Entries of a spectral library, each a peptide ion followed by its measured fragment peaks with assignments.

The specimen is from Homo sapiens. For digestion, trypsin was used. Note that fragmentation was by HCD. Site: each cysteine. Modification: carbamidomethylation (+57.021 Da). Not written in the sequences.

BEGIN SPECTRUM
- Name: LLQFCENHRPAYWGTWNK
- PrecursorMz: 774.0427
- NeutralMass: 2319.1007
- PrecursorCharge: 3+
m/z	norm. int.	annotation
175.119	13.18
199.180	100.00	a2
209.091	7.04
226.118	15.92
227.175	34.03	b2
231.112	10.99
242.149	19.60	internal LQ
244.129	6.45	y2-NH3
251.150	12.12
261.156	25.49	y2
312.178	19.52
355.232	21.51	b3
447.233	6.79	y3
605.301	17.29	y5
625.313	7.30
639.818	7.09	y10²⁺
640.326	7.44
656.304	5.58
665.824	5.64
666.322	7.06
686.972	6.83
687.300	24.32
692.647	31.27
693.313	61.28
698.653	17.13	y16³⁺
699.330	13.59
709.351	6.00
724.998	6.38
726.355	14.78
736.344	7.17	y17³⁺
736.677	26.29
757.349	6.31
765.365	23.01	b12²⁺
768.359	6.21	prec-NH3³⁺
769.029	13.17
779.758	6.70
791.379	13.92	b6
794.372	11.93
829.896	13.01	y13²⁺
830.391	16.08	y13²⁺+i
844.354	12.61
887.416	7.09	b7-H2O
893.400	6.37
901.399	5.80	y14-NH3²⁺
909.904	37.04	y14²⁺
955.397	6.13
957.422	15.77
965.912	6.26
966.416	13.51
974.928	28.30	y15-NH3²⁺
983.442	76.32	y15²⁺
994.504	5.73
1021.969	5.83	b16-NH3²⁺
1030.461	21.56
1038.963	44.85	y16-NH3²⁺
1039.462	70.56	y16-NH3²⁺+i
1047.477	42.55	y16²⁺
1079.498	6.38
1087.995	13.81
1105.016	13.61
1122.543	28.17	y9
1164.530	14.86
1236.479	17.58
1270.618	7.45
END SPECTRUM
Confidence: secure

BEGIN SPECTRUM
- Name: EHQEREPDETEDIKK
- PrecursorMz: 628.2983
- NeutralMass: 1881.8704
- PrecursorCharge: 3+
m/z	norm. int.	annotation
130.086	20.98	y1-NH3
130.106	6.26
147.113	39.67	y1
221.103	30.99
242.186	12.25	internal IK
244.165	17.64
249.098	69.51	b2-H2O
250.081	7.83
257.196	5.65	y2-H2O
267.108	41.67	b2
275.207	19.07	y2
331.652	5.58	b5-H2O²⁺
346.124	7.88	internal DET
377.157	15.07	b3-H2O
382.177	6.06
388.291	28.09	y3
395.166	9.79	b3
396.174	15.24	b6-H2O²⁺
502.214	23.47	b8-H2O²⁺
503.320	6.79	y4
506.198	7.73	b4-H2O
511.218	5.49	b8²⁺
537.768	9.20	y9²⁺
566.737	11.52	b9-H2O²⁺
585.284	19.75	y14³⁺
608.757	5.64
610.621	5.37
616.291	12.99
616.622	32.99
617.282	21.29
618.268	5.32
622.293	100.00	prec-H2O³⁺
680.337	15.57	y11²⁺
682.279	6.68
683.774	8.37
684.280	10.52
687.249	5.92	internal PDETED
730.291	5.60
730.784	9.00
733.407	10.68	y6
735.853	7.05	y12-H2O²⁺
739.293	39.52	b12-H2O²⁺
744.858	15.99	y12²⁺
748.298	26.71	b12²⁺
755.329	6.84
791.349	12.29
792.340	6.08
799.891	8.76	y13-H2O²⁺
800.384	16.77	y13-NH3²⁺
804.845	6.81	b13²⁺
808.890	55.33	y13²⁺
809.391	60.33	y13²⁺+i
862.445	12.07	y7
868.895	8.37	b14²⁺
1003.424	8.39	b8-H2O
1074.533	6.22	y9
1101.421	9.82
1132.467	6.44	b9-H2O
1212.476	5.79
1229.493	17.51
1342.577	7.32
1477.576	9.56	b12-H2O
1495.611	10.64
1496.580	6.87
END SPECTRUM
Confidence: secure

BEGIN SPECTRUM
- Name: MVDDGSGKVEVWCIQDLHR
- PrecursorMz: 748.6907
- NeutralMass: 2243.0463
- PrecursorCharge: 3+
m/z	norm. int.	annotation
158.100	32.81
159.091	30.08	immonium W
175.119	22.89	y1
185.165	25.68
201.123	4.85
203.121	100.00	a2
213.159	20.42
231.116	25.63	b2
233.164	14.71
254.149	5.15
261.160	18.68
312.177	6.07	y2
346.143	10.53	b3
347.113	5.00
353.217	5.62
371.154	14.01
425.261	32.18	y3
442.193	11.51
464.715	10.89
471.235	4.68	y7²⁺
520.252	5.58
540.286	22.17	y4
654.356	13.42
659.299	11.61
668.345	49.76	y5
718.353	26.73
750.383	5.64
781.430	33.98	y6
783.431	4.86
788.335	12.39
820.418	4.61	y13²⁺
833.380	12.18
849.399	13.92
881.396	18.01
887.409	9.81
892.451	22.45	y15²⁺
923.409	5.70
928.430	17.49
941.459	48.80	y7
947.491	11.82
949.958	12.67	y16²⁺
950.466	18.96	y16²⁺+i
978.486	4.83
989.462	5.76
990.484	4.97
998.959	9.76	y17-NH3²⁺
999.475	4.52
1007.482	55.66	y17²⁺
1018.470	5.48
1053.469	5.68
1057.004	10.72	y18²⁺
1076.512	4.56
1114.483	4.72
1117.524	19.08	b11
1124.500	11.61
1127.533	37.82	y8
1226.608	12.78	y9
1227.606	15.20	y9+i
1256.608	5.84
1257.596	4.72
1321.604	11.04
1355.639	18.03	y10
1454.718	10.47	y11
1455.723	14.33	y11+i
END SPECTRUM
Confidence: secure

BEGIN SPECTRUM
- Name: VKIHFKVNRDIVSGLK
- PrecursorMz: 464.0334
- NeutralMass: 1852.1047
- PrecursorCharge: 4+
m/z	norm. int.	annotation
102.055	5.43
104.053	4.92
110.072	26.17	immonium H
120.081	34.18	immonium F
129.066	3.18
129.102	100.00	y1-H2O
130.066	3.87
130.086	25.98	y1-NH3
133.043	3.49
136.076	8.52
141.102	3.97
146.063	3.21
147.113	25.34	y1
157.134	3.09
159.113	4.73	y3²⁺
165.102	5.63
166.061	8.43
169.097	4.62
169.133	5.48
175.119	14.38
187.108	9.12
197.128	10.20
197.165	3.60
223.064	6.25
223.155	3.28
234.124	5.28
251.150	11.90
257.140	4.43
260.196	4.16	y2
285.134	8.22
288.202	9.45
307.143	3.20
317.218	3.02	y3
342.017	3.33
343.015	3.36
359.028	12.35
360.028	22.34
361.026	25.00
398.219	3.96	internal IHF
404.251	5.46	y4
430.090	7.43
431.086	9.75
456.767	4.06
472.289	5.16
504.958	16.86	y13³⁺
542.656	3.34	y14³⁺
550.824	6.13	y10²⁺
585.688	4.42
590.329	3.96
595.362	3.74
614.873	6.26	y11²⁺
619.314	7.29
627.340	6.70
669.882	3.02
683.882	3.31
688.406	13.38	y12²⁺
747.925	3.34	y13-H2O²⁺
756.934	6.08	y13²⁺
757.438	6.41	y13²⁺+i
809.448	4.13
813.471	3.06	y14²⁺
903.498	3.14
969.539	3.01
1116.609	4.43
END SPECTRUM
Confidence: secure